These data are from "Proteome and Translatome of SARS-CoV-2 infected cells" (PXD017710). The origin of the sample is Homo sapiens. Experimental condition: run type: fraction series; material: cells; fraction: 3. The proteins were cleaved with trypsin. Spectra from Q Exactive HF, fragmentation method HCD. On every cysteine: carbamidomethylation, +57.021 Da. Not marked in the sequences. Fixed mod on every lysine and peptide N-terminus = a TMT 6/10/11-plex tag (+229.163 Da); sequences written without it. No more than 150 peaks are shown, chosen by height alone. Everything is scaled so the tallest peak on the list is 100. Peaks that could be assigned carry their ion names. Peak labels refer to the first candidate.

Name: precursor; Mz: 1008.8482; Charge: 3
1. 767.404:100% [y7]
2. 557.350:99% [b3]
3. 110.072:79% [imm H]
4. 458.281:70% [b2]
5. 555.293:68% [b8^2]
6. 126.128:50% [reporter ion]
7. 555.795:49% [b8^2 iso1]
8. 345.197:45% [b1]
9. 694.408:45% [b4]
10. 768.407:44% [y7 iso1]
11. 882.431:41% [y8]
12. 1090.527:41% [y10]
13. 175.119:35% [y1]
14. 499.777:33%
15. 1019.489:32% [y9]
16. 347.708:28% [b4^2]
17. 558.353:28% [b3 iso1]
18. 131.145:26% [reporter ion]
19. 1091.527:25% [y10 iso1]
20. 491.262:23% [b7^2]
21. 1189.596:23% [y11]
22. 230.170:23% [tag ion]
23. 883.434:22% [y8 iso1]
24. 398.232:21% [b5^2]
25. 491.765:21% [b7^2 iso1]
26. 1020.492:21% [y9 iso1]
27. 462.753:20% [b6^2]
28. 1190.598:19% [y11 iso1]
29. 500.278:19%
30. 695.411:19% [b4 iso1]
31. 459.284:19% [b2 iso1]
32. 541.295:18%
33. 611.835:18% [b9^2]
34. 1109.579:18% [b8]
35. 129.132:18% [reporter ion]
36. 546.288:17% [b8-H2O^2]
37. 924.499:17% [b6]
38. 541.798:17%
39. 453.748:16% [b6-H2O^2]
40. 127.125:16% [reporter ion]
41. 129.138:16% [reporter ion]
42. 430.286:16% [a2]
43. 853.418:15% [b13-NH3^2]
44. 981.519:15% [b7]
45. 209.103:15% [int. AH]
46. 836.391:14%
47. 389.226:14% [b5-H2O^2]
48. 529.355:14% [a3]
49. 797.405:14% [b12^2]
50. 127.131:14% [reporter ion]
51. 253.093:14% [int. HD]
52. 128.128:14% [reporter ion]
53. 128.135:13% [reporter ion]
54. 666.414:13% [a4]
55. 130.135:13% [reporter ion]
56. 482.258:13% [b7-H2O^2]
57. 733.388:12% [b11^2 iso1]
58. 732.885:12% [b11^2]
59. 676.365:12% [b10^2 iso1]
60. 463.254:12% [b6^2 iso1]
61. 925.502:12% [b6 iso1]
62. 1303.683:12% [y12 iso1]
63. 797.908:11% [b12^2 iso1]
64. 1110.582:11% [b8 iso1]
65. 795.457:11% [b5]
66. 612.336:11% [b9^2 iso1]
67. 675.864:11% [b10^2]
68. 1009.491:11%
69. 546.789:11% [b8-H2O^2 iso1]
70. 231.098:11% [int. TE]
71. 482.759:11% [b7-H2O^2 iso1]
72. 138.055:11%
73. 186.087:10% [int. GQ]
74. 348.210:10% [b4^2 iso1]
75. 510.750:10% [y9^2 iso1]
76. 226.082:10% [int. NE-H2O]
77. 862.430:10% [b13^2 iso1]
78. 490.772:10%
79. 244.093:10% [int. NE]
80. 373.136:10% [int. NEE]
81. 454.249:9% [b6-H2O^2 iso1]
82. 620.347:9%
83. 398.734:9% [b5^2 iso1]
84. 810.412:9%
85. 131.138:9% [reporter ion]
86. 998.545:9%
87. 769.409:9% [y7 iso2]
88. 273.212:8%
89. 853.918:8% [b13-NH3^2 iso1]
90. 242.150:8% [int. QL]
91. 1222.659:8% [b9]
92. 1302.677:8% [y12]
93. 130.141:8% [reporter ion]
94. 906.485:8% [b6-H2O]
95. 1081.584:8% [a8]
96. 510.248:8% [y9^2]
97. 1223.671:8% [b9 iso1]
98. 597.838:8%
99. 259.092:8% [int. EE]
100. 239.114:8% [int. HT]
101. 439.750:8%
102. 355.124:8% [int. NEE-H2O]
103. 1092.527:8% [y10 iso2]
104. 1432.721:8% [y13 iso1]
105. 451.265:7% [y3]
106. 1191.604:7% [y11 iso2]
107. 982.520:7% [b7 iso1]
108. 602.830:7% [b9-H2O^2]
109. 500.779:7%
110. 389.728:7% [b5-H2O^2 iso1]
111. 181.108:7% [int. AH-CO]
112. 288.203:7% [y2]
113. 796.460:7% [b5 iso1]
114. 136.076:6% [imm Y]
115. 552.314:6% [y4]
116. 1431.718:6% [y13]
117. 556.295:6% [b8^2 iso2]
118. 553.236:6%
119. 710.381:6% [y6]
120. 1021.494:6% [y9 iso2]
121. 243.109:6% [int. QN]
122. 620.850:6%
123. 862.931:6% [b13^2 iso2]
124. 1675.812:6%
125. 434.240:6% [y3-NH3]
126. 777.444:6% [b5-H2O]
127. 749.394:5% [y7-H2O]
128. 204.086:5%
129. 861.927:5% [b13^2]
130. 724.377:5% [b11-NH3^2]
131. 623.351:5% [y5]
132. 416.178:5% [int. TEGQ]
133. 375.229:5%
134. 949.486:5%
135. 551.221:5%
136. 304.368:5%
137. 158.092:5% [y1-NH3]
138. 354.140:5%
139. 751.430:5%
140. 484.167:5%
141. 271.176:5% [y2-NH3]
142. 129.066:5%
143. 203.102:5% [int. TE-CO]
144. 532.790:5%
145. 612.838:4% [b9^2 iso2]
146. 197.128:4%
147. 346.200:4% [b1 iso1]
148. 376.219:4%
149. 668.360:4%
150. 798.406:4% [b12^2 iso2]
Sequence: DLVHTEGQLQNEEIVAHDGSATYLR
Est. probability: 99%
Runners-up: none found
Calculated monoisotopic mass: 3023.5151 Da; Mass error: +2.5 ppm; Intensity explained: 88%; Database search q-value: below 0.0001; Observed mass: 3023.523 Da